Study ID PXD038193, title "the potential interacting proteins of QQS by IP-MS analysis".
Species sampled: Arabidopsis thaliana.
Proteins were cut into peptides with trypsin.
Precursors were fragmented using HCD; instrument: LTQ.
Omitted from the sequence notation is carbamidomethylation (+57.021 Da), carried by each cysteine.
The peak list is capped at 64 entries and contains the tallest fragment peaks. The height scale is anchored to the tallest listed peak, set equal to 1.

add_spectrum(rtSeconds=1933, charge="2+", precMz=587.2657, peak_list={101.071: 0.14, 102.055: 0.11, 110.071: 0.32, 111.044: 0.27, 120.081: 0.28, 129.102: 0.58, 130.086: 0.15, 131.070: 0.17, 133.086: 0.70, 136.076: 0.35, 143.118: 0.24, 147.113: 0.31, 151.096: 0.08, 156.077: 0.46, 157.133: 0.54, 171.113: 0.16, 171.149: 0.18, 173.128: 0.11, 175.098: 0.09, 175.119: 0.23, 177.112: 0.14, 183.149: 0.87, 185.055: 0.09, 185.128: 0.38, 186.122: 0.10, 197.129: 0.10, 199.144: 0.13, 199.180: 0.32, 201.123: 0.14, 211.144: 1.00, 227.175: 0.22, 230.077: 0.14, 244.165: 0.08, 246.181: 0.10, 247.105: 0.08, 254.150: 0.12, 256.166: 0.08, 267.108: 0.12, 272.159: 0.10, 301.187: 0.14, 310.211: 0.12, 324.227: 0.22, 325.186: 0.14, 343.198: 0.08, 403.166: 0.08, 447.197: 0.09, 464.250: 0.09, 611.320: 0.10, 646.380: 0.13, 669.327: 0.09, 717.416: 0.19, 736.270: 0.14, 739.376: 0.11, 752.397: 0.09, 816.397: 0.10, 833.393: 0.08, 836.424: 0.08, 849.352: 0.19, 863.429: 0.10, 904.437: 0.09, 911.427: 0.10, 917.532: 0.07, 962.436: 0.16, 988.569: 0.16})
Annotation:
y1 +K 147.113
y2 +V 246.181
y5 +EM(+15.99)F 669.327
y6 +F 816.397
b2 +DN 230.077
y1-H2O 129.102
y1-NH3 130.086
y6-CH4SO 752.397
imm. Q 101.071
imm. E 102.055
imm. F 120.081
Call: DNQFEM(+15.99)FVK [highly likely, 90%]
Mods: oxidation on M6; Calculated mass: 1172.5172 Da; Share of listed intensity explained: 16%; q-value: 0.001
Likely also present: AIASLAGETIVK [z=2] - b2 185.128, b3 256.166, b4 343.198, y6 646.380, y7 717.416, y9 917.532, y10 988.569